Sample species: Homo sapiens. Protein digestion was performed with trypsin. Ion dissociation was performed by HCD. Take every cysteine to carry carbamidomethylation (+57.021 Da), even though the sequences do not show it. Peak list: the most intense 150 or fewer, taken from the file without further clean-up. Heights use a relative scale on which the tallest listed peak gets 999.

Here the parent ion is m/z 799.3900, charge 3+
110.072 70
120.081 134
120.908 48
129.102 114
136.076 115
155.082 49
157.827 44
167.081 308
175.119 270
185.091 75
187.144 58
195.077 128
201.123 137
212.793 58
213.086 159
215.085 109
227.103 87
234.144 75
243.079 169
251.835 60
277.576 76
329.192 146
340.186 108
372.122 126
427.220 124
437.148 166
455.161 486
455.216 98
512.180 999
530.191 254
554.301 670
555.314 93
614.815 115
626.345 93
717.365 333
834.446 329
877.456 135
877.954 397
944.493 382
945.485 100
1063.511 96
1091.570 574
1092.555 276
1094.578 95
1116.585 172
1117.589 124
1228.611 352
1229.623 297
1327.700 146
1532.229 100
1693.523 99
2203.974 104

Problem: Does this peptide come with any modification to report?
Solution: Yes; cyclisation to pyroglutamate on the N-terminus.

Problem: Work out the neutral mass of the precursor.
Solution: Subtract 1.00728 from the m/z and multiply the result by 3: 2395.148 Da.

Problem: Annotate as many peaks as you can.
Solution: 512.180 = b5-H2O, 554.301 = y5, 1091.570 = y9, 455.161 = b4-H2O, 944.493 = y8, 1228.611 = y10, 717.365 = y6, 167.081 = internal SP-H2O, 1229.623 = y10 M+1, 175.119 = y1, 530.191 = b5, 243.079 = b2, 1327.700 = y11, 329.192 = y3, 201.123 = internal LS, 877.456 = y15²⁺, 120.081 = immonium F, 372.122 = b3, 427.220 = internal LSPE, 136.076 = immonium Y, 614.815 = y10²⁺, 215.085 = a2, 340.186 = internal PEI, 227.103 = internal PE, 185.091 = internal SP, 110.072 = immonium H, 155.082 = internal PG

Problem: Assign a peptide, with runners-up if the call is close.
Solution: (-17.03)-QMETGLSPEIVHFNLYPQPGR - 99%